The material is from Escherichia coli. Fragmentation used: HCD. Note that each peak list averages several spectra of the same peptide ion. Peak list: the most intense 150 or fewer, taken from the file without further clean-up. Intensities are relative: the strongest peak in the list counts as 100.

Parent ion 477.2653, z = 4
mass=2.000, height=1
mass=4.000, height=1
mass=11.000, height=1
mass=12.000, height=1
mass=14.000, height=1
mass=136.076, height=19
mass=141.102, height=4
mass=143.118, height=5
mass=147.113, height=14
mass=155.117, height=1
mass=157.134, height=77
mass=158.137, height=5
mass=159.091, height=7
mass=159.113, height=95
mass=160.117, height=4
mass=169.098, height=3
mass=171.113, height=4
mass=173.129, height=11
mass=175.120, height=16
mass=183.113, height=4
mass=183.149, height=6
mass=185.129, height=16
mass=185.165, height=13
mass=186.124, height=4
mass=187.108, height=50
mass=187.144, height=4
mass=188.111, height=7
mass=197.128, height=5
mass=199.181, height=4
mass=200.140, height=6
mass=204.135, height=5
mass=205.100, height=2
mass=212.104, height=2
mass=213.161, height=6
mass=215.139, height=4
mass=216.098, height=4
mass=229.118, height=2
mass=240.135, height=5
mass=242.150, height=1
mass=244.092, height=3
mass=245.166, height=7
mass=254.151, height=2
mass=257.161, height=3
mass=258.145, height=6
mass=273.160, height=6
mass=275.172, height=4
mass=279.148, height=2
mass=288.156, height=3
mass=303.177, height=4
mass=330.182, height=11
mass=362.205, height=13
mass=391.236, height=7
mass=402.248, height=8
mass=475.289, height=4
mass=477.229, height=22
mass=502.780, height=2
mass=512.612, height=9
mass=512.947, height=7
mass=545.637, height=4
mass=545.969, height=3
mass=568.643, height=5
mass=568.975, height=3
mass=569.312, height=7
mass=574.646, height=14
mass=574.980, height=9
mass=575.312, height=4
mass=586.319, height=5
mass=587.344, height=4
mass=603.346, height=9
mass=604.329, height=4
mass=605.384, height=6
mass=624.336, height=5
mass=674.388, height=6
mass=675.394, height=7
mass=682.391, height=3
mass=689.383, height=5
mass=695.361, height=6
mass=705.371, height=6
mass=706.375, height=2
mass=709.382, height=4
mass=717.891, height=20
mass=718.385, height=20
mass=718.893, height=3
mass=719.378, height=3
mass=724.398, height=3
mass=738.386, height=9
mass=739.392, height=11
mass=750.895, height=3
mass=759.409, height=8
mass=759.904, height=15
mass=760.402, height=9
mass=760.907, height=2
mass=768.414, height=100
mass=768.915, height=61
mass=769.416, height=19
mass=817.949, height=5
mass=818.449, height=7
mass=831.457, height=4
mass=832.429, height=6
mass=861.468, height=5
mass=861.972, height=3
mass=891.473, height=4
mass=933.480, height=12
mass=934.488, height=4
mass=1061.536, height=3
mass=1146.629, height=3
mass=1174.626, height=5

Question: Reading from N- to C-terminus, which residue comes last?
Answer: K (lysine).

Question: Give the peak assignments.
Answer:
- y1+, 147.113
- a2+, 157.134
- a2+ isotope, 158.137
- int SV-CO, 159.113
- int SV-CO isotope, 160.117
- int SV-H2O, 169.098
- b2+, 185.129
- int SV, 187.108
- int SV isotope, 188.111
- int GF, 205.100
- int SQ, 216.098
- int LD, 229.118
- int QL, 242.150
- int DQ, 244.092
- b3-H2O+, 254.151
- y2-H2O+, 257.161
- y2-NH3+, 258.145
- y2+, 275.172
- int SVT, 288.156
- y3+, 362.205
- y4+, 475.289
- y13+++, 512.612
- y13+++ isotope, 512.947
- y14+++, 545.637
- y14+++ isotope, 545.969
- y15+++, 574.646
- y15+++ isotope, 574.980
- y15+++ 2nd isotope, 575.312
- y5-NH3+, 586.319
- y5+, 603.346
- y11++, 689.383
- y12-NH3++, 709.382
- y12++, 717.891
- y12++ isotope, 718.385
- y12++ 2nd isotope, 718.893
- y13-H2O++, 759.409
- y13-NH3++, 759.904
- y13-NH3++ isotope, 760.402
- y13-NH3++ 2nd isotope, 760.907
- y13++, 768.414
- y13++ isotope, 768.915
- y13++ 2nd isotope, 769.416
- y14++, 817.949
- y14++ isotope, 818.449
- y7+, 831.457
- y15++, 861.468
- y15++ isotope, 861.972

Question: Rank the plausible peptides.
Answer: AISVTGFRDKLDQLSQK [almost certain]

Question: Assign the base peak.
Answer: At m/z 768.414 the ion is y13++, which denotes the last 13 residues (TGFRDKLDQLSQK), charge 2+.

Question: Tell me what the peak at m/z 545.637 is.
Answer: The peak at m/z 545.637 comes from y14+++, that is, the last 14 residues (VTGFRDKLDQLSQK), charge 3+.